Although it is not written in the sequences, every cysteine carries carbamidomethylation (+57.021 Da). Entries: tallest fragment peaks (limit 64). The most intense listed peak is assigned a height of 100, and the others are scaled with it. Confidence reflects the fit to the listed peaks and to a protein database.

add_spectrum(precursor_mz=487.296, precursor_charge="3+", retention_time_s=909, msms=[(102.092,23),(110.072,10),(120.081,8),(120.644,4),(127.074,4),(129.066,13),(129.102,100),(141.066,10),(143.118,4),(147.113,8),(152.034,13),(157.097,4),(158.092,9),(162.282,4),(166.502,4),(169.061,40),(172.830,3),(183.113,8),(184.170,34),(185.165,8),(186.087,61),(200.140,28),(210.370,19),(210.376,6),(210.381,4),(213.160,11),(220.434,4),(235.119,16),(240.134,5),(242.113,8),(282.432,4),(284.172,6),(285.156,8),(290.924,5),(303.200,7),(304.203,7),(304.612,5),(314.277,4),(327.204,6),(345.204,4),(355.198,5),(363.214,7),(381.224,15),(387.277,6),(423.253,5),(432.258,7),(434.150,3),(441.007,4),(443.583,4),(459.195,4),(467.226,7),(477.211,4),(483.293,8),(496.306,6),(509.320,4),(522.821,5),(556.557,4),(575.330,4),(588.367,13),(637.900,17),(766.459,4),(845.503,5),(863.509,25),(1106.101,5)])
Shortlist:
- GQVLAKPGSIKPHK [0.99]
Mods: none
Molecular formula: C66H114N20O17
Monoisotopic mass: 1458.8671 Da
Explained intensity: 54%
Cleavages seen: 9 of 13
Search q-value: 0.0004
Residues whose order the peaks leave open: G1-Q2, L4-A5, G8-I10
Peak assignments: y1 = 147.113, y2 = 284.172, y3 = 381.224, y4 = 509.320, y7 = 766.459, y8 = 863.509, y8^2+ = 432.258, y9^2+ = 496.306, y11^2+ = 588.367, y12^2+ = 637.900, b2 = 186.087, b3 = 285.156, y1-H2O = 129.102, y3-H2O = 363.214, y8-H2O = 845.503, y8-H2O^2+ = 423.253, y10-H2O^2+ = 522.821, b2-NH3 = 169.061, a2 = 158.092, int(PGS) = 242.113, int(PGSI) = 355.198, int(PGSIK) = 483.293, Imm-H = 110.072

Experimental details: The protein sample was treated with trypsin for digestion. The data come from Q Exactive.